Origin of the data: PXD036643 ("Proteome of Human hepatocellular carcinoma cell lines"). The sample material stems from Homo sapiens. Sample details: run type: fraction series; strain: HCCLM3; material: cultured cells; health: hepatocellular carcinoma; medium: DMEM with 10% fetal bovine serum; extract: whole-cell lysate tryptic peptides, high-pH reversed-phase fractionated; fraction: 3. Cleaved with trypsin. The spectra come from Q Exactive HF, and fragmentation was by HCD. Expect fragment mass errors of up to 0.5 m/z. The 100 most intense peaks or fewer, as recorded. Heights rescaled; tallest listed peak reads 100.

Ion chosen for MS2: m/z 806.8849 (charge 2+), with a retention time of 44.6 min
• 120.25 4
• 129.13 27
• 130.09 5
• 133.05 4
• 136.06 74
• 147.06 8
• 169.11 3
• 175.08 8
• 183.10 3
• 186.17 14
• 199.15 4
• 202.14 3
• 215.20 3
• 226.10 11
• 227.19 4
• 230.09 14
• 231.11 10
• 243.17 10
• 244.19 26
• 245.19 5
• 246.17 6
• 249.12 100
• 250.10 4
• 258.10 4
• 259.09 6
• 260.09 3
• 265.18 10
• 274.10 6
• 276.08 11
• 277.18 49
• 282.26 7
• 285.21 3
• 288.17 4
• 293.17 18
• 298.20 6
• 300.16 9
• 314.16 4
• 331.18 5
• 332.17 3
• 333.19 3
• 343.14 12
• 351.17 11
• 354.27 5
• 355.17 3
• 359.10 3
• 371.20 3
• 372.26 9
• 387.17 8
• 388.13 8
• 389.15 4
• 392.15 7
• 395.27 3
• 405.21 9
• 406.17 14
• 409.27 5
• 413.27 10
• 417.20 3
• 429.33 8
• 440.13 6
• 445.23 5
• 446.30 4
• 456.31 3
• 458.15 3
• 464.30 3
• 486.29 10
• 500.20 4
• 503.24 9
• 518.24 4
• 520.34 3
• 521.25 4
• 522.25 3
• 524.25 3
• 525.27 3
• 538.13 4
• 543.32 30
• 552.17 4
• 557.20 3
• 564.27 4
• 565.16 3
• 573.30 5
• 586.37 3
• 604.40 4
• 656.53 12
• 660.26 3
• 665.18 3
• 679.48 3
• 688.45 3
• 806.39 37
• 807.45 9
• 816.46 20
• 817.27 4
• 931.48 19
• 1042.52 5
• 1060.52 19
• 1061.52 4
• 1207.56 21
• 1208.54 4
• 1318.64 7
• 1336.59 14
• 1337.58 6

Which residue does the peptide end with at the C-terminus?
It is lysine (K).

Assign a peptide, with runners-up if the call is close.
LYEFEDC[Carbamidomethyl]LGGGKPK
Confidence in the match: secure, 99%
Could also be: none in contention

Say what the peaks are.
- 129.13: y1-H2O
- 136.06: immonium Y
- 147.06: y1
- 226.10: y2-H2O
- 244.19: y2
- 249.12: a2
- 259.09: b2-H2O
- 277.18: b2
- 354.27: y3-H2O
- 372.26: y3
- 388.13: b3-H2O
- 406.17: b3
- 429.33: y4
- 486.29: y5
- 543.32: y6
- 604.40: y11++
- 656.53: y7
- 816.46: y8
- 817.27: y8 isotope
- 931.48: y9
- 1060.52: y10
- 1061.52: y10 isotope
- 1207.56: y11
- 1208.54: y11 isotope
- 1318.64: y12-H2O
- 1336.59: y12
- 1337.58: y12 isotope

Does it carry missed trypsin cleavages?
Missed sites: 0.

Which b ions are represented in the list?
b2 and b3.